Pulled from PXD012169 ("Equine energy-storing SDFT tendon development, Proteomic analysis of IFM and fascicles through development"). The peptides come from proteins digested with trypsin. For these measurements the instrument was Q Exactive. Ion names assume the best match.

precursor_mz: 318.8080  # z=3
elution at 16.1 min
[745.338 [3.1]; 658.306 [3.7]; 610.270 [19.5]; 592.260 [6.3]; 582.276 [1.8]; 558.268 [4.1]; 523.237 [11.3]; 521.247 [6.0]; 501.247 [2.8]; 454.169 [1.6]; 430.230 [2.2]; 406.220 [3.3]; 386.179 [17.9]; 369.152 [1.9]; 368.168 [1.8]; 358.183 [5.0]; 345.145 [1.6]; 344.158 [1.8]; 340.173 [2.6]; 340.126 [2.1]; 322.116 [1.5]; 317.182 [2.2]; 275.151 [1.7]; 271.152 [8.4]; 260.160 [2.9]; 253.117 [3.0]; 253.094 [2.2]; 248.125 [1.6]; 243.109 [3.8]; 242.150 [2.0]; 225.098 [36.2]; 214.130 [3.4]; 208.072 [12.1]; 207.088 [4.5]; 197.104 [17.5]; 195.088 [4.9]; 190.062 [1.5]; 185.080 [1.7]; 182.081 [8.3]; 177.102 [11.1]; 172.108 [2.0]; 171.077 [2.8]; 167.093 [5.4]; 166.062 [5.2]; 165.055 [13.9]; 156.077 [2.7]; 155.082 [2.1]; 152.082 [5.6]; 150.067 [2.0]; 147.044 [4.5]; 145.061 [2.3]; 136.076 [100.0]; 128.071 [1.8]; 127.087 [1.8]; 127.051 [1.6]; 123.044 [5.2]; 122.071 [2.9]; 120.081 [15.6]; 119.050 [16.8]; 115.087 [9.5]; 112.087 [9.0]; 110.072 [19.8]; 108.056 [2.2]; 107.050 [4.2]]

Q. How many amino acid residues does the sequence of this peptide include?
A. The peptide is 8 residues long.

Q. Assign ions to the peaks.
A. 182.081 -> y1 +Y | 345.145 -> y2 +Y | 501.247 -> y3 +R | 558.268 -> y4 +G | 225.098 -> b2 +SH | 340.126 -> b3 +D | 454.169 -> b5 +GG | 610.270 -> b6 +R | 207.088 -> b2-H2O | 322.116 -> b3-H2O | 592.260 -> b6-H2O | 197.104 -> a2 | 582.276 -> a6 | 214.130 -> int. GR | 253.094 -> int. HD | 271.152 -> int. GGR | 386.179 -> int. DGGR | 110.072 -> imm H | 112.087 -> imm R-NH3 | 136.076 -> imm Y

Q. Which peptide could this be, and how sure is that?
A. SHDGGRYY - very high

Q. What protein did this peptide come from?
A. Collagen type I alpha 1 chain (COL1A1, A0A9L0RB71), residues 1200 to 1207.

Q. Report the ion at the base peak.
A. The annotation at m/z 136.076 is imm Y, which stands for the immonium ion of tyrosine.

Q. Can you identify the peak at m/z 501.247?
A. m/z 501.247 = y3; the last 3 residues (RYY), charge 1+.

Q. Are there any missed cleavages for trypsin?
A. The chain stayed uncut after R6, which makes 1.